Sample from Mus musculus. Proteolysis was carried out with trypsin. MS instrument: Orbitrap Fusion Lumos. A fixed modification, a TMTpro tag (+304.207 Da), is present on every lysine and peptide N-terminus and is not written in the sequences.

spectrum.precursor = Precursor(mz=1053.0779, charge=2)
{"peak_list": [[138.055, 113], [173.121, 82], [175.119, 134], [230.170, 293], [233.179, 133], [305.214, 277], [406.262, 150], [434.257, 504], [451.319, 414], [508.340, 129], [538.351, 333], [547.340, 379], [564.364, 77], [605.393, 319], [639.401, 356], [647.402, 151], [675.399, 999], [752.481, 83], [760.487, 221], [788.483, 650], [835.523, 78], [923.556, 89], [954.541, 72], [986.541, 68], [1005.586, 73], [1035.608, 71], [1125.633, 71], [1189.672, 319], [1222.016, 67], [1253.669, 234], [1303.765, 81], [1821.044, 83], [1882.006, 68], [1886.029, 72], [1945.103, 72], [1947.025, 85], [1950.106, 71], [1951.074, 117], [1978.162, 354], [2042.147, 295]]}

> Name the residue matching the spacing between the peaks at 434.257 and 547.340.
The residue mass of leucine or isoleucine (L/I) is 113.084, which matches the gap of 113.083.

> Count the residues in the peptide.
It has 13 residues.

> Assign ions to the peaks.
b3 675.399
b4 788.483
b1 434.257
y1 451.319
b2 547.340
y3 639.401
y2 538.351
intact tag 305.214
y9-CH4SO 1253.669
a4 760.487
a3 647.402
a1 406.262
y4 752.481
y5-CH4SO 835.523
y6 986.541

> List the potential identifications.
ELQLPSM[+15.9949]SM[+15.9949]LTSK [high, 99%]

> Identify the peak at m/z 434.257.
The identity of the m/z 434.257 peak is b1: the first residue (E), charge 1+.